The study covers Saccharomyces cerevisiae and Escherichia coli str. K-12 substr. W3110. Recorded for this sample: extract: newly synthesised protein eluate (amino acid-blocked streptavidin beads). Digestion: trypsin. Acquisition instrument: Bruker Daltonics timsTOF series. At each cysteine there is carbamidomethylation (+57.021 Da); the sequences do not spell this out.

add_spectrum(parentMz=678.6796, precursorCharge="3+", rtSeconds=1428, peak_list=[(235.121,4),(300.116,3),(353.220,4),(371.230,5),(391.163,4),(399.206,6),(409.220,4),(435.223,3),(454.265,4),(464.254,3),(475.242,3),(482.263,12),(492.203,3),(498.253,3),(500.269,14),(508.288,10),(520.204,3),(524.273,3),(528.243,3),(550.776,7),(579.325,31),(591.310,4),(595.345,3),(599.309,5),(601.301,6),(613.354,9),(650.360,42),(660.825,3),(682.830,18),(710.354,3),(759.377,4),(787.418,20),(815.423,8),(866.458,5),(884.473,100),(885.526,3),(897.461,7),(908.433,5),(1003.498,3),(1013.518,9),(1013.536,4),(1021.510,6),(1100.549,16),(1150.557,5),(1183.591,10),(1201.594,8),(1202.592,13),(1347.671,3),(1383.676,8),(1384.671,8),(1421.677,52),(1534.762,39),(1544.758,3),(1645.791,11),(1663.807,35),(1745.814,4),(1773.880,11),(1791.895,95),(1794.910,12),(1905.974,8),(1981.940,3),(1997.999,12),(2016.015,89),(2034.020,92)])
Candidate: ELKELGYTSEPHAAVAYR
ID confidence: 99%
Modifications: none
Chemical formula: C91H140N24O29
Theoretical neutral mass: 2033.0218 Da
Precursor mass error: -2.4 ppm
Share of listed intensity explained: 75%
Bonds covered: 14 of 17
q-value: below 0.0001
Measured neutral mass: 2033.017 Da
Order not shown by the fragments: E1-L2, A16-R18
Annotation:
884.473 y8
1791.895 y16
2034.020 precursor
1421.677 y13
650.360 y6
1534.762 y14
1663.807 y15
579.325 y5
787.418 y7
682.830 y12(2+)
1100.549 y10
500.269 b4
482.263 b4-H2O
1645.791 y15-H2O
1773.880 y16-H2O
1183.591 y11-H2O
508.288 y4
1013.518 y9
613.354 b5
1384.671 b12
1201.594 y11
815.423 b7-H2O
550.776 y10(2+)
1021.510 b9
601.301 y11(2+)
1150.557 b10
371.230 b3
409.220 y3
353.220 b3-H2O
759.377 y14-NH3(2+)
1003.498 b9-H2O
595.345 b5-H2O
498.253 y9-H2O(2+)
435.223 internal LGYT